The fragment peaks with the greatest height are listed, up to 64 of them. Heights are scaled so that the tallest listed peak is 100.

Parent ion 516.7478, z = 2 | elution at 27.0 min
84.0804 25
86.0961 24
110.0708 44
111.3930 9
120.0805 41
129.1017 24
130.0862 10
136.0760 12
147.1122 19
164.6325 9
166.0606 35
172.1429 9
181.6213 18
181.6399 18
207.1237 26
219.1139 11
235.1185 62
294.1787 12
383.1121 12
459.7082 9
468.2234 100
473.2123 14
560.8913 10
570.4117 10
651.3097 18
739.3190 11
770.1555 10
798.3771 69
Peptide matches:
* PHFDQNFK, very high
Error: -1.4 ppm; Matched intensity: 70%; Source protein: LIM domain-containing protein WLIM1 (WLIM1, Q94JX5); Protein positions: 60-67
Ion assignments: 84.0804 [immonium K-NH3], 110.0708 [immonium H], 120.0805 [immonium F], 129.1017 [y(1)-H2O+], 130.0862 [y(1)-NH3+], 147.1122 [y(1)+], 207.1237 [a(2)+], 235.1185 [b(2)+], 294.1787 [y(2)+], 459.7082 [y(7)-NH3++], 468.2234 [y(7)++], 651.3097 [y(5)+], 739.3190 [b(6)+], 798.3771 [y(6)+]

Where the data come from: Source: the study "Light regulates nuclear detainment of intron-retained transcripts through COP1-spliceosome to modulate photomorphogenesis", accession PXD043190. Source species: Arabidopsis thaliana. Sample details: genotype: DCS2 overexpression (YFP tag); treatment: immunoprecipitation bait DCS2 (YFP tag). The digestion used trypsin. Instrument: Orbitrap Fusion (fragmentation by HCD).